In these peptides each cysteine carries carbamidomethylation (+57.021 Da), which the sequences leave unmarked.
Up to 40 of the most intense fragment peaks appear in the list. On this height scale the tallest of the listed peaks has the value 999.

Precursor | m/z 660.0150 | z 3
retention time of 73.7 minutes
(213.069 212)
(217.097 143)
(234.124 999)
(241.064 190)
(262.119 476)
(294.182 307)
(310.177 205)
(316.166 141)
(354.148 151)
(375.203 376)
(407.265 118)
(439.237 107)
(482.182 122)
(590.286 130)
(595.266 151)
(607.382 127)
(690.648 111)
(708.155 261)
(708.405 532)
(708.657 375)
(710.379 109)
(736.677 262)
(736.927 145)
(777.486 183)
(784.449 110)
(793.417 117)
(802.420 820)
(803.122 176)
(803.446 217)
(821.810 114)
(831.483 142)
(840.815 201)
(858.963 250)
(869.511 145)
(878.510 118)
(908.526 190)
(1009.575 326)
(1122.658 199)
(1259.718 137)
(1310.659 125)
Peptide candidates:
1. NFLPSCHLTMGLSLLFK (confidence 99%)
PTMs: only the fixed ones
Chemical formula: C91H144N22O23S2
Bond coverage: 11 of 16
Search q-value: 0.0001
Order not fixed by the main ion series: N1-F2, P4-S5, G11-L12, S13-L14, F16-K17
What each peak is:
mz,ion
294.182,y2+
407.265,y3+
607.382,y5+
777.486,y7+
908.526,y8+
1009.575,y9+
1122.658,y10+
1259.718,y11+
710.379,y12++
802.420,y14++
858.963,y15++
262.119,b2+
375.203,b3+
793.417,y14-H2O++
234.124,a2+
482.182,int(PSCH)
595.266,int(PSCHL)

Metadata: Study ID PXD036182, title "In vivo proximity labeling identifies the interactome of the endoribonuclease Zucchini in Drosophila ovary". In terms of species, the sample is from Drosophila melanogaster. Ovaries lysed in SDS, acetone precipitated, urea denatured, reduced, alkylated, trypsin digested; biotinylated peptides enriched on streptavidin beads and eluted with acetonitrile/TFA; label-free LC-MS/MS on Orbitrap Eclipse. Sample details: material: ovary; genotype: transgenic Zucchini-TurboID; treatment: bait: Zucchini-TurboID; extract: streptavidin-enriched biotinylated peptides. The digesting enzyme was trypsin. Recorded with HCD fragmentation (instrument: Orbitrap Eclipse).